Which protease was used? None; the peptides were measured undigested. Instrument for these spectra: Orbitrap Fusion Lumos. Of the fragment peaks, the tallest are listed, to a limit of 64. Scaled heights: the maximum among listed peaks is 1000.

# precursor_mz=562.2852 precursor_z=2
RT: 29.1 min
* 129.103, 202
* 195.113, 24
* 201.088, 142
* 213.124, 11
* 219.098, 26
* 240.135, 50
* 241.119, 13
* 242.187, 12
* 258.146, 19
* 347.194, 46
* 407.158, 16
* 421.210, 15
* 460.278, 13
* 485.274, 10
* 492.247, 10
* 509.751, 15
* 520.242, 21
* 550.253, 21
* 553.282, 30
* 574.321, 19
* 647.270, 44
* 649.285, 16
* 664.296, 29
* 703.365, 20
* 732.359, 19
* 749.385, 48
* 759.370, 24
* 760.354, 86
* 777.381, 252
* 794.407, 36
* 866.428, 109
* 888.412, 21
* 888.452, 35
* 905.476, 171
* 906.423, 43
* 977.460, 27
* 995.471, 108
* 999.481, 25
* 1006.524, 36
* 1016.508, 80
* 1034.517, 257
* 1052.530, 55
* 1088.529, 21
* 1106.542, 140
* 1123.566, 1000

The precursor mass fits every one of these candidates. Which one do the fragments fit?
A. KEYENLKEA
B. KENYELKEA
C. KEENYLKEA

It's A: KEYENLKEA.

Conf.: near certain
Assignments: {"201.088": "y2-H2O", "219.098": "y2", "240.135": "b2-H2O", "241.119": "b2-NH3", "242.187": "int LK", "258.146": "b2", "347.194": "y3", "407.158": "int YEN", "421.210": "b3", "460.278": "y4", "485.274": "int ENLK", "520.242": "int YENL", "550.253": "b4", "553.282": "p-H2O++", "574.321": "y5", "647.270": "b5-NH3", "664.296": "b5", "703.365": "y6", "749.385": "a6", "759.370": "b6-H2O", "760.354": "b6-NH3", "777.381": "b6", "866.428": "y7", "888.452": "b7-NH3", "905.476": "b7", "977.460": "y8-H2O", "995.471": "y8", "1006.524": "a8", "1016.508": "b8-H2O", "1034.517": "b8", "1123.566": "p"}